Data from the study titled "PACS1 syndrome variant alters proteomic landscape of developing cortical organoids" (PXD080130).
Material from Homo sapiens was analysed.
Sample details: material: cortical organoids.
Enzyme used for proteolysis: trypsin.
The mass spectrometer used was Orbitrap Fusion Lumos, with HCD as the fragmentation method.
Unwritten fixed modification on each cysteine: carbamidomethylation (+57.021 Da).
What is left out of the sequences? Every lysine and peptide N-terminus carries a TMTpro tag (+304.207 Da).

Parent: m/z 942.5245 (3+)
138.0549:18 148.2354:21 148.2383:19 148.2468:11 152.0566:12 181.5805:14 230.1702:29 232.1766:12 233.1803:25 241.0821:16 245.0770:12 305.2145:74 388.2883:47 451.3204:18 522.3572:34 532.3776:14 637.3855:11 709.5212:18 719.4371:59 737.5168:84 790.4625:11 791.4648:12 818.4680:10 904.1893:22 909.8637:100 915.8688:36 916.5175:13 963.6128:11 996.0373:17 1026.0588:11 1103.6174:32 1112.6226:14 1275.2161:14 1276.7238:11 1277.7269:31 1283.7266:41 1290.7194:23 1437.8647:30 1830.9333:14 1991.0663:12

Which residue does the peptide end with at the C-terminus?
Lysine, written K.

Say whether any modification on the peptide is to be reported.
Yes, modified as follows: phosphorylation on S6.

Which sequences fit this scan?
KPEEES(ph)PRKDDAK
Confidence: very high, 99%

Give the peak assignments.
prec-H3PO4+++ = 909.8637, b1 = 737.5168, cleaved tag = 305.2145, y7++ = 719.4371, y2 = 522.3572, b11-H3PO4++ = 1103.6174, y7 = 1437.8647, b6-H3PO4 = 1290.7194, a1 = 709.5212, y1 = 451.3204, y12-H3PO4++ = 996.0373, internal-PRKDD = 916.5175, y12-H3PO4 = 1991.0663, y3 = 637.3855, b3 = 963.6128, y9-H3PO4++ = 818.4680